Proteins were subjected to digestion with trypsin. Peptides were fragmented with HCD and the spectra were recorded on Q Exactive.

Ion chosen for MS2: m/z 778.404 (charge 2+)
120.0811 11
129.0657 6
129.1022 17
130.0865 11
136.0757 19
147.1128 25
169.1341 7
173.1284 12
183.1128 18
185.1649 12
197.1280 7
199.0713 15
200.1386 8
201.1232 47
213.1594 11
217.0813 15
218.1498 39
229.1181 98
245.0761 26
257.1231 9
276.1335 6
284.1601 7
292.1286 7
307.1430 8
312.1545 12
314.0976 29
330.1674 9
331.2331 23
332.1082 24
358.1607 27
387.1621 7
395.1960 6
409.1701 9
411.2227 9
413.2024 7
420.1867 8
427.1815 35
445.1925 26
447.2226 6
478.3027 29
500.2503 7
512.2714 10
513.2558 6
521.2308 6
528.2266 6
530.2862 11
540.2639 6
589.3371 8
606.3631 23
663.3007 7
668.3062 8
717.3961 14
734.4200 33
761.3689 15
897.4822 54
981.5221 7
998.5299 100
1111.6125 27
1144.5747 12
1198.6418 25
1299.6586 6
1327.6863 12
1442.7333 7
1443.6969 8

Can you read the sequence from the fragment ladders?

The neutral mass is 1554.793 Da for the 2+ precursor at m/z 778.404.

The y series goes from the C-terminus, and its starting value is water plus a proton (19.018):
y1 147.1128: +128.0950 = K
y2 218.1498: +71.0370 = A
y3 331.2331: +113.0833 = L/I
y4 478.3027: +147.0696 = F
y5 606.3631: +128.0604 = Q
y6 734.4200: +128.0569 = Q
y7 897.4822: +163.0622 = Y
y8 998.5299: +101.0477 = T
y9 1111.6125: +113.0826 = L/I
y10 1198.6418: +87.0293 = S
y11 1327.6863: +129.0445 = E
Gap between the last y ion and the whole peptide (MH+): 228.11 = a gap that fits D + L/I, or E + V (order open)

The b ladder begins at 1.007 (a proton) and is read from the N-terminus:
b2 229.1181: +228.1108 = a gap that fits D + L/I, or E + V, or M + P (order open)
b3 358.1607: +129.0426 = E
b4 445.1925: +87.0318 = S

The steps fix <228.1108>ESLTYQQFLAK, where a mass stands for residues that they leave open. Any L could be I.

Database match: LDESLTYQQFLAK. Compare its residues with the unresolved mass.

LD accounts for the 228.1108 gap (calc. 228.111).
Peptide mass: 1554.793 Da (calculated).

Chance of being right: 0.99
Peaks accounted for:
998.5299 y8
229.1181 b2
897.4822 y7
201.1232 a2
218.1498 y2
427.1815 b4-H2O
734.4200 y6
314.0976 int. DES-H2O
478.3027 y4
1111.6125 y9
358.1607 b3
445.1925 b4
245.0761 int. DE
1198.6418 y10
147.1128 y1
332.1082 int. DES
331.2331 y3
606.3631 y5
136.0757 immonium Y
129.1022 y1-H2O
199.0713 int. ES-H2O
217.0813 int. ES
717.3961 y6-NH3
1327.6863 y11
120.0811 immonium F
130.0865 y1-NH3
330.1674 a3
257.1231 int. QQ
200.1386 y2-H2O
589.3371 y5-NH3
420.1867 int. YQQ
292.1286 int. YQ
540.2639 b5-H2O
276.1335 int. QF